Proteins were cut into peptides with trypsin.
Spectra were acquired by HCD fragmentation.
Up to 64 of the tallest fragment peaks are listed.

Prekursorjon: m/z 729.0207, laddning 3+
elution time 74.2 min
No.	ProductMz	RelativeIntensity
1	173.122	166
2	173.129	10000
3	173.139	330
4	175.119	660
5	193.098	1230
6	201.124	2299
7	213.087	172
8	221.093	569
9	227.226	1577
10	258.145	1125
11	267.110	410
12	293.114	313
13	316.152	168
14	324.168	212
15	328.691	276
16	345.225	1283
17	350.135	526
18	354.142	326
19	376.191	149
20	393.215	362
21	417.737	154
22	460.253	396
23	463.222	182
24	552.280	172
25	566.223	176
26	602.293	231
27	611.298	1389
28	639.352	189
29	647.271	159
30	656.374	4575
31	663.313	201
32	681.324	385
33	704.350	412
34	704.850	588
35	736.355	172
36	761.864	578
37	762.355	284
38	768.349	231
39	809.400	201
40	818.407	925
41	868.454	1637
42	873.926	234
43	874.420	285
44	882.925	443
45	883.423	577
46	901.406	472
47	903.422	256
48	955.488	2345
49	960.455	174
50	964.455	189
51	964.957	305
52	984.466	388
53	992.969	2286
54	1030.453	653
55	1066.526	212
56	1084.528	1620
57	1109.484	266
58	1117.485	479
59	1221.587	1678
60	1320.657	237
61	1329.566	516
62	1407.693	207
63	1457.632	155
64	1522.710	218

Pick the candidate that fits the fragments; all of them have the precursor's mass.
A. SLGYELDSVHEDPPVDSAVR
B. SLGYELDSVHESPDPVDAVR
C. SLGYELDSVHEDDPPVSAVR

B, i.e. SLGYELDSVHESPDPVDAVR. Per candidate, the matched b and y ions number 17 for A, 21 for B and 17 for C.

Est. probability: 99%
Annotation: 173.129 -> a2 | 656.374 -> y6 | 955.488 -> y9 | 201.124 -> b2 | 992.969 -> y18 2+ | 1221.587 -> y11 | 868.454 -> y8 | 1084.528 -> y10 | 611.298 -> y11 2+ | 345.225 -> y3 | 193.098 -> internal-GY-CO | 258.145 -> b3 | 818.407 -> y15 2+ | 175.119 -> y1 | 704.850 -> y13 2+ iso1 | 761.864 -> y14 2+ | 883.423 -> y16 2+ iso1 | 221.093 -> internal-GY | 350.135 -> internal-GYE | 882.925 -> y16 2+ | 704.350 -> y13 2+ | 267.110 -> internal-HE | 460.253 -> y4 | 354.142 -> internal-HES | 293.114 -> internal-YE | 874.420 -> y16-NH3 2+ | 328.691 -> y6 2+ | 1320.657 -> y12 | 873.926 -> y16-H2O 2+ | 602.293 -> y11-H2O 2+ | 1522.710 -> y14 | 1066.526 -> y10-H2O | 324.168 -> internal-SVH | 1407.693 -> y13 | 809.400 -> y15-H2O 2+ | 639.352 -> y6-NH3 | 964.455 -> b9 | 463.222 -> internal-LGYE | 213.087 -> internal-PD | 316.152 -> internal-LDS